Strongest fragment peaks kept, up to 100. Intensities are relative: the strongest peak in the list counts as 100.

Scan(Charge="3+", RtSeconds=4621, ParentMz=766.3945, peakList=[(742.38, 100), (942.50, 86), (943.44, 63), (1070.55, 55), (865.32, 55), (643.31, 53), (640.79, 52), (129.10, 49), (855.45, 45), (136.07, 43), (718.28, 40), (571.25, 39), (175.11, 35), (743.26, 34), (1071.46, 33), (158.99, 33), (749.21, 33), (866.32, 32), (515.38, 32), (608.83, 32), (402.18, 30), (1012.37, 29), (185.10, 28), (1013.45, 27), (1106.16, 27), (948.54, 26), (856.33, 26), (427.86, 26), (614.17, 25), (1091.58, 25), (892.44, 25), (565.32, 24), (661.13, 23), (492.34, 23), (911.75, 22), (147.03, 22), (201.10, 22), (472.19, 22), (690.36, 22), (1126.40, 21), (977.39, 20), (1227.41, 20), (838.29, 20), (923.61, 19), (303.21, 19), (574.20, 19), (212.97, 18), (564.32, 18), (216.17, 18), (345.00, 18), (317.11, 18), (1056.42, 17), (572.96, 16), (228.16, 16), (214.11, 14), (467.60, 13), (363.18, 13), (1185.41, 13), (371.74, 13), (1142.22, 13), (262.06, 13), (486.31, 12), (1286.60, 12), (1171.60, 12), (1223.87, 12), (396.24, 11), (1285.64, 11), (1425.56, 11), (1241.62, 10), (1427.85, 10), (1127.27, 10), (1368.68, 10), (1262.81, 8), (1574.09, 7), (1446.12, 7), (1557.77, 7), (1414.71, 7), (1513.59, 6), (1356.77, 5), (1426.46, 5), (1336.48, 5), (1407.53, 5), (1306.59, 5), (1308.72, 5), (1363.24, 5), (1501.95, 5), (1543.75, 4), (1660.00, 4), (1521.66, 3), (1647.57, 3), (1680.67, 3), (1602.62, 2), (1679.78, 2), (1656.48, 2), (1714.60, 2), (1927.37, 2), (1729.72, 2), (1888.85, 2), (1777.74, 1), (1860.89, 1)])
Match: ADREVFFM(ox)NTQSIVQLVQR
Confidence: 99%
Mods: oxidation on M8
Formula: C100H161N29O31S
Calculated mass: 2296.1634 Da
Cleavages seen: 16 of 18
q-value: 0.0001
Protein's organism: Xenopus laevis
Order taken from the database: A1-D2, R3-E4
Assignments: y1 +R (175.11), y2 +Q (303.21), y3 +V (402.18), y4 +L (515.38), y5 +Q (643.31), y6 +V (742.38), y6++ (371.74), y7 +I (855.45), y8 +S (942.50), y9 +Q (1070.55), y10 +T (1171.60), y11 +N (1285.64), y17++ (1056.42), b4 (472.19), b5 +V (571.25), b6 +F (718.28), b7 +F (865.32), b8 +M(ox) (1012.37), b9 +N (1126.40), b10 +T (1227.41), b10++ (614.17), b16++ (948.54), y12-H2O (1414.71), b12-NH3 (1425.56), a2 (158.99), y6 iso1 (743.26), y7 iso1 (856.33), b7 iso1 (866.32), y8 iso1 (943.44), y9 iso1 (1071.46), b9 iso1 (1127.27), b12-NH3 iso1 (1426.46)

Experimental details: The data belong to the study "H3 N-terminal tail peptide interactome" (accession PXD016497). Sample from Xenopus laevis. The sample was digested using trypsin. Setup: Orbitrap Fusion, HCD. Expect fragment mass errors of up to 0.5 m/z.